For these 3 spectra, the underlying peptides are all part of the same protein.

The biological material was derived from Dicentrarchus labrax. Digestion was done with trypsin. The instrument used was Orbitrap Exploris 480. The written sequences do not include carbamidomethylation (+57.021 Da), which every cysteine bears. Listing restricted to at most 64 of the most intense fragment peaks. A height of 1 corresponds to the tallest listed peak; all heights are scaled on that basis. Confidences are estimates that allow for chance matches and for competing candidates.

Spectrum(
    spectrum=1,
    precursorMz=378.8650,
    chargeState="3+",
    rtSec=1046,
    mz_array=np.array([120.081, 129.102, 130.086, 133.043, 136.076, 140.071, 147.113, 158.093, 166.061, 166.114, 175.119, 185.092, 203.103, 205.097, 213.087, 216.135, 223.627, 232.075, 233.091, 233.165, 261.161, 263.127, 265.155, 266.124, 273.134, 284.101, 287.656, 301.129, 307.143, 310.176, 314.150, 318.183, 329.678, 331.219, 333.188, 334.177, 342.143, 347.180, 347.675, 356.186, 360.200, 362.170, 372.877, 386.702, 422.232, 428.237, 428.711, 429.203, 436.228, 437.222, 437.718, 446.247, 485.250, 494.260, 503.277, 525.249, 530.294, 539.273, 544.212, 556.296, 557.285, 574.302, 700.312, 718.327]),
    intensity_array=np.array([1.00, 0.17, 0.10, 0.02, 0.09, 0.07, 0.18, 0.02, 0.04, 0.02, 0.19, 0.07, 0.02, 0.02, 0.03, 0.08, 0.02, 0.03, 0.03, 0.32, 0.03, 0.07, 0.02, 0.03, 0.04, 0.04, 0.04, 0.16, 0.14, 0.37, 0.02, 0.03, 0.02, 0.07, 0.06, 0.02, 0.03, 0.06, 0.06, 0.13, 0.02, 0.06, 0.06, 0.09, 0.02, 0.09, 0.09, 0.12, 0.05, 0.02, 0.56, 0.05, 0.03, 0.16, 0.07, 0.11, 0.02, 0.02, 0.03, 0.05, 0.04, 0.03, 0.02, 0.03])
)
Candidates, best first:
1. FIYHQN[+0.9840]RR (highly likely)
Identified fragments: imm(F) (120.081) | imm(Y) (136.076) | y1-NH3 (158.093) | y2 2+ (166.114) | y1 (175.119) | y3 2+ (223.627) | a2 (233.165) | b2 (261.161) | internal HQ (266.124) | internal YH-CO (273.134) | y4 2+ (287.656) | internal YH (301.129) | y2 (331.219) | y5-NH3 2+ (347.675) | y5 2+ (356.186) | y3-H2O (428.237) | y6-NH3 2+ (429.203) | y6 2+ (437.718) | y3 (446.247) | y7 2+ (494.260) | internal YHQN[+0.9840] (544.212) | y4-H2O (556.296) | y4 (574.302)

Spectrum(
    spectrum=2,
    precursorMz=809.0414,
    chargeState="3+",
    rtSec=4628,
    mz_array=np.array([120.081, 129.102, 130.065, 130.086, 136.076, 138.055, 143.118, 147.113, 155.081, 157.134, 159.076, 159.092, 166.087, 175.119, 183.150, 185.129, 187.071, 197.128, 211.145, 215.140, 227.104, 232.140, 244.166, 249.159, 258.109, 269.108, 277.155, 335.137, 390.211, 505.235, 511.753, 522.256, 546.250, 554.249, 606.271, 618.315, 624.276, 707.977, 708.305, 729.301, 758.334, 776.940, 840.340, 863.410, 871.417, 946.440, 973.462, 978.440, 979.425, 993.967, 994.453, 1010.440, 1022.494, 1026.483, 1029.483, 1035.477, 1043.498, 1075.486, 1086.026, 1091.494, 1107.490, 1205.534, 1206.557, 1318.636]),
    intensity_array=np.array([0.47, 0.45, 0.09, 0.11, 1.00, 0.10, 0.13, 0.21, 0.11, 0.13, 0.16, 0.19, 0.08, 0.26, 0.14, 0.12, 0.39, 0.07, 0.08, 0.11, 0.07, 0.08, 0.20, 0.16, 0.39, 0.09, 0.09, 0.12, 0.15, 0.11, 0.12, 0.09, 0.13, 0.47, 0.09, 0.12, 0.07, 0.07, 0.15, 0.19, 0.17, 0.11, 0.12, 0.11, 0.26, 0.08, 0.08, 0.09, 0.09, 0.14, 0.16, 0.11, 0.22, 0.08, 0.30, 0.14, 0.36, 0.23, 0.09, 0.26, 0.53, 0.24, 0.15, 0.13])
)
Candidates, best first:
1. MHGIN[+0.9840]GFLYGNLPGLSM[+15.9949]CQGNK (highly likely)
Identified fragments: imm(F) (120.081) | y1-H2O (129.102) | y1-NH3 (130.086) | imm(Y) (136.076) | y1 (147.113) | b2 (269.108) | internal YGN (335.137) | b10 2+ (546.250) | b5 (554.249) | y5 (606.271) | b7 (758.334) | y7 (840.340) | b8 (871.417) | y9-CH4SO (946.440) | y18 2+ (993.967) | y9 (1010.440) | y10-CH4SO (1043.498) | b10 (1091.494) | y10 (1107.490) | b11 (1205.534) | b12 (1318.636)

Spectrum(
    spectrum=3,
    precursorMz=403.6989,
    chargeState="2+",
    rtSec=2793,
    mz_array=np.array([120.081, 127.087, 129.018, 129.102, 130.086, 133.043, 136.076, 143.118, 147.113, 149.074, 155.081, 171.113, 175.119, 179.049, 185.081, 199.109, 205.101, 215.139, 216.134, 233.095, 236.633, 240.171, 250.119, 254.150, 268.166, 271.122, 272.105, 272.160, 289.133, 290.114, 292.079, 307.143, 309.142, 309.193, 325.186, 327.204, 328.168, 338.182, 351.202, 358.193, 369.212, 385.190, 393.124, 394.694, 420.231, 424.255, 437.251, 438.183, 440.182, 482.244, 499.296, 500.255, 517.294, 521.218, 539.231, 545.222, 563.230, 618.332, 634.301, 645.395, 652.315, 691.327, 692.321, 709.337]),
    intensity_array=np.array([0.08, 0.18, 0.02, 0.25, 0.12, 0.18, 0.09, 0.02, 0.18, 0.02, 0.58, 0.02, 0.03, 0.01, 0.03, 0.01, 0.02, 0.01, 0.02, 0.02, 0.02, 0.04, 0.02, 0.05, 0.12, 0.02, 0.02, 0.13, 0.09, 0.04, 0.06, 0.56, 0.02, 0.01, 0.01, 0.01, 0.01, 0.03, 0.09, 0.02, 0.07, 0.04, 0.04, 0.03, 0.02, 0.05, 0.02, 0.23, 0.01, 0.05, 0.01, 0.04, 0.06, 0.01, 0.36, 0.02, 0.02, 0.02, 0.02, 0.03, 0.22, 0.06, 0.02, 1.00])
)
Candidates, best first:
1. PGLTMCK (almost certain)
Identified fragments: a2 (127.087) | y1-H2O (129.102) | y1-NH3 (130.086) | imm(C(cam)) (133.043) | internal GL-CO (143.118) | y1 (147.113) | b2 (155.081) | internal GL (171.113) | internal TM-CO (205.101) | internal LT (215.139) | internal TM (233.095) | a3 (240.171) | internal GLT-H2O (254.150) | b3 (268.166) | internal GLT (272.160) | y2-H2O (289.133) | y2-NH3 (290.114) | internal MC (292.079) | y2 (307.143) | b4-H2O (351.202) | b4 (369.212) | internal TMC (393.124) | prec-H2O 2+ (394.694) | y3 (438.183) | b5-H2O (482.244) | b5 (500.255) | y4-H2O (521.218) | y4 (539.231) | y5-H2O (634.301) | y5 (652.315) | y6-H2O (691.327) | y6 (709.337)

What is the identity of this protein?
Hephaestin (cp, A0A8C4EIT7).

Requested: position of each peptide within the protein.
MHGINGFLYGNLPGLSMCQGNK (263-284), PGLTMCK (618-624), FIYHQNRR (651-658).

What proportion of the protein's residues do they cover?
3% (37 of 1115 residues).